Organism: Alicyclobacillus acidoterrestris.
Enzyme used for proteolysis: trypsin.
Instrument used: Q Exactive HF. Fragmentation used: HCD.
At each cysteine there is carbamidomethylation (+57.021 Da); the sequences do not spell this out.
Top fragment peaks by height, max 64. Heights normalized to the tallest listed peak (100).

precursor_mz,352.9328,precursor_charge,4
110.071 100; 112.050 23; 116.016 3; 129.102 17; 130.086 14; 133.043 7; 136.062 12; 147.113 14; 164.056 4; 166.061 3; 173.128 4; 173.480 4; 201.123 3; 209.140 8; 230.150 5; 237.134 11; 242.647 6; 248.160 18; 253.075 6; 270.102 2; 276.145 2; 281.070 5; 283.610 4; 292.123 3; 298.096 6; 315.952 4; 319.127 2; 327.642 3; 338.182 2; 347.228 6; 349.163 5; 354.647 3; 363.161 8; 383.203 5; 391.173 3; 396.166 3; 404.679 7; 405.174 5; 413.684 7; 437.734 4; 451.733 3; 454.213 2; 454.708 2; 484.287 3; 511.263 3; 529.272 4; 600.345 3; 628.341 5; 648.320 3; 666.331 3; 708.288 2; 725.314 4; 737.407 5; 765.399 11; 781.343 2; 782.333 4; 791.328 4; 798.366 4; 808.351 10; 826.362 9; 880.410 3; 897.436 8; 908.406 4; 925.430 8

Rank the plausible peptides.
CHERAATVHVTK
Confidence: almost certain, 99%

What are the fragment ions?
{"147.113": "y1 +K", "248.160": "y2 +T", "347.228": "y3 +V", "484.287": "y4 +H", "242.647": "y4++", "298.096": "b2 +CH", "292.123": "b4++ +ER", "327.642": "b5++ +A", "725.314": "b6 +A", "363.161": "b6++", "826.362": "b7 +T", "413.684": "b7++", "925.430": "b8 +V", "129.102": "y1-H2O", "130.086": "y1-NH3", "230.150": "y2-H2O", "283.610": "b4-NH3++", "319.127": "b5-NH3++", "708.288": "b6-NH3", "354.647": "b6-NH3++", "808.351": "b7-H2O", "404.679": "b7-H2O++", "405.174": "b7-NH3++", "908.406": "b8-NH3", "454.213": "b8-H2O++", "454.708": "b8-NH3++", "133.043": "a1", "270.102": "a2", "798.366": "a7", "897.436": "a8", "173.128": "internal TV-CO", "201.123": "internal TV", "209.140": "internal VH-CO", "237.134": "internal VH", "338.182": "internal TVH", "110.071": "imm(H)"}

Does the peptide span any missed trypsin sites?
1 in total, after R4.

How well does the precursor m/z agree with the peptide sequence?
The m/z should be 352.9333 in theory, so the error is -1.4 ppm.